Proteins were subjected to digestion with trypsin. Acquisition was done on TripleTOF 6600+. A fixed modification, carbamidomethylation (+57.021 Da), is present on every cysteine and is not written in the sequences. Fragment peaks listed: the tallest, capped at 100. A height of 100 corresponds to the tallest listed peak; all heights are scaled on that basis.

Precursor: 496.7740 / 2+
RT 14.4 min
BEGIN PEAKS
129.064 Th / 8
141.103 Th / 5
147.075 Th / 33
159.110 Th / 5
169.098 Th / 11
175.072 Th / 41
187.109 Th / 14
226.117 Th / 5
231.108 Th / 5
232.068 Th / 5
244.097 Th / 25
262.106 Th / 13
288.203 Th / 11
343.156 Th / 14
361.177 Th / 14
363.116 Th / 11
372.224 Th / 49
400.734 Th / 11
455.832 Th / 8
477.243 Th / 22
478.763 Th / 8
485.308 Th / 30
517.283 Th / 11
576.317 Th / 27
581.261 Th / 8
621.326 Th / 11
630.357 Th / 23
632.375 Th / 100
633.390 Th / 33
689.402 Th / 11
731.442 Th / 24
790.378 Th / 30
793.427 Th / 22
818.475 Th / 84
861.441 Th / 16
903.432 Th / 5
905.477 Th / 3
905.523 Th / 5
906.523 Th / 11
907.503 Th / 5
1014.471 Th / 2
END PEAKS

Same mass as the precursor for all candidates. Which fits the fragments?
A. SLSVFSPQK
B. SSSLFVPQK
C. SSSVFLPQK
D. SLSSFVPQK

C.

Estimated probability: 99%
Annotation: 147.08 (a2); 169.10 (int SV-H2O); 175.07 (b2); 187.11 (int SV); 244.10 (b3-H2O); 262.11 (b3); 343.16 (b4-H2O); 361.18 (b4); 372.22 (y3); 400.73 (y7-H2O(2+)); 485.31 (y4); 621.33 (b6); 632.38 (y5); 731.44 (y6); 818.48 (y7); 905.52 (y8)